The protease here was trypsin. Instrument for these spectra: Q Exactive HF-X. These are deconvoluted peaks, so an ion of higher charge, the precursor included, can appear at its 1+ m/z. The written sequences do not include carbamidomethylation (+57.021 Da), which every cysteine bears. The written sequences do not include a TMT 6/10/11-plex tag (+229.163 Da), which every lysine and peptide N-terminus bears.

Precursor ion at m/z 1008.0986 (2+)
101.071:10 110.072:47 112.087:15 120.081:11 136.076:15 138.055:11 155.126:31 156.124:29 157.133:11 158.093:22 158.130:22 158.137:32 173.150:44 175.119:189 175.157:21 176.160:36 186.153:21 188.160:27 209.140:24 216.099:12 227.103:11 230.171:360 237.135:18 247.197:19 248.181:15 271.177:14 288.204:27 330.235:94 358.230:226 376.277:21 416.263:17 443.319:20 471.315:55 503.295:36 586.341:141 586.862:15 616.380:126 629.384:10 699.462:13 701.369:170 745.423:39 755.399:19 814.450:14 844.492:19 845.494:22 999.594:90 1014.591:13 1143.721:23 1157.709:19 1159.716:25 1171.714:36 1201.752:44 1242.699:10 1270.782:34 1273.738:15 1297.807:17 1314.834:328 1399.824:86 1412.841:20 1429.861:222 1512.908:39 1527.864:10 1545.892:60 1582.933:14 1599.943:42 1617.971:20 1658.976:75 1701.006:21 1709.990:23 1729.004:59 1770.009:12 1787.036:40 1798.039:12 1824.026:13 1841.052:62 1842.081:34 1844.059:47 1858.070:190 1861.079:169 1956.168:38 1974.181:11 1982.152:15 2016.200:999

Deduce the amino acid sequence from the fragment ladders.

For precursor m/z 1008.0986 and charge 2+: neutral mass 2014.183 Da.

y-ion series, C-terminus onward, starting at 19.018 (water plus a proton):
y1 175.119: +156.101 = R
y2 288.204: +113.085 = L/I
y3 416.263: +128.059 = Q
y4 503.295: +87.032 = S
y5 616.380: +113.085 = L/I
y6 745.423: +129.043 = E
y7 844.492: +99.069 = V
y8 1201.752: +357.260 = K(+229.16)
y9 1314.834: +113.082 = L/I
y10 1429.861: +115.027 = D
Difference between MH+ and the last y ion: 585.33 = a gap of unknown composition

We read the b series from the N-terminus, starting from a proton (1.007):
b1 358.230: +357.223 = Q with the terminal +229.16
b2 471.315: +113.085 = L/I
b3 586.341: +115.026 = D
b4 701.369: +115.028 = D
b5 814.450: +113.081 = L/I
b6 1171.714: +357.264 = K(+229.16)
b7 1270.782: +99.068 = V
b8 1399.824: +129.042 = E
b9 1512.908: +113.084 = L/I
b10 1599.943: +87.035 = S
Step from the last b ion to MH+ less water: 397.24 = a gap of unknown composition

The assignment is QLDDLKVELSQLR, and calculation gives its mass as 2014.183 Da. These steps cannot tell L from I.

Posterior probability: 0.99
Annotation: imm Q (101.07), imm R-NH3 (112.09), y1-NH3 (158.09), y1 (175.12), int SQ (216.10), intact tag (230.17), y2-NH3 (271.18), y2 (288.20), a1 (330.24), b1 (358.23), y3 (416.26), a2 (443.32), b2 (471.32), y4 (503.30), b3 (586.34), y5 (616.38), int LKVE (699.46), b4 (701.37), y6 (745.42), b5 (814.45), y7 (844.49), precursor-NH3++ (999.59), a6 (1143.72), b6 (1171.71), y8 (1201.75), b7 (1270.78), y9-NH3 (1297.81), y9 (1314.83), b8 (1399.82), y10-NH3 (1412.84), y10 (1429.86), b9 (1512.91), y11-NH3 (1527.86), b10 (1599.94), b11-H2O (1709.99)